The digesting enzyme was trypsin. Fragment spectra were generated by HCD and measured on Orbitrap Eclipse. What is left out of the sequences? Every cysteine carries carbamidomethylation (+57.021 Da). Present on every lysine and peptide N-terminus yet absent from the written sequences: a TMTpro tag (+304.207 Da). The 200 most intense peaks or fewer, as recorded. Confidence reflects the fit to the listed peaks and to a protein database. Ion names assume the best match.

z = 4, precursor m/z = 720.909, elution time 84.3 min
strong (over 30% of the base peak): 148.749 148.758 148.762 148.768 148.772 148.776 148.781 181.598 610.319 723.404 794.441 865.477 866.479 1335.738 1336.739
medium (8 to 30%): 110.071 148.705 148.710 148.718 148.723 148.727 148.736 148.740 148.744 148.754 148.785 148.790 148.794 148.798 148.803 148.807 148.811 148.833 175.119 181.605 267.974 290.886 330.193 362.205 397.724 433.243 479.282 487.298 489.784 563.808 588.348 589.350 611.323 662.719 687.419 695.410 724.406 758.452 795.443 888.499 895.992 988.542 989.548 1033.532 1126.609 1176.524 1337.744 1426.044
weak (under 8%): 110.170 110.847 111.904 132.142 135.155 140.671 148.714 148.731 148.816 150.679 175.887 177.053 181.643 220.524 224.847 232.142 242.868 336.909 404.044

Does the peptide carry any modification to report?
No modification to report.

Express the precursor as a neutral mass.
With 1.00728 as the proton mass, (m/z − 1.00728) × 4 = 2879.607 Da.

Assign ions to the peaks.
110.071 [Imm-H], 132.142 [reporter ion], 135.155 [reporter ion], 175.119 [y1], 232.142 [y2], 479.282 [b2], 487.298 [y5], 588.348 [y6], 589.350 [y6 M+1], 610.319 [b3], 611.323 [b3 M+1], 687.419 [y7], 695.410 [a4], 723.404 [b4], 724.406 [b4 M+1], 758.452 [y8], 794.441 [b5], 795.443 [b5 M+1], 865.477 [b6], 866.479 [b6 M+1], 988.542 [y10], 989.548 [y10 M+1], 1335.738 [y13], 1336.739 [y13 M+1], 1337.744 [y13 M+2]

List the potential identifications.
1. SSMIAALLFAVHPIHTEAVTGVVGR (confident)

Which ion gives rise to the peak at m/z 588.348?
It is y6 at m/z 588.348: the last 6 residues (TGVVGR), charge 1+.

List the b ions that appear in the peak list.
b2, b3, b4, b5 and b6.

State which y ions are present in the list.
y1, y2, y5, y6, y7, y8, y10 and y13.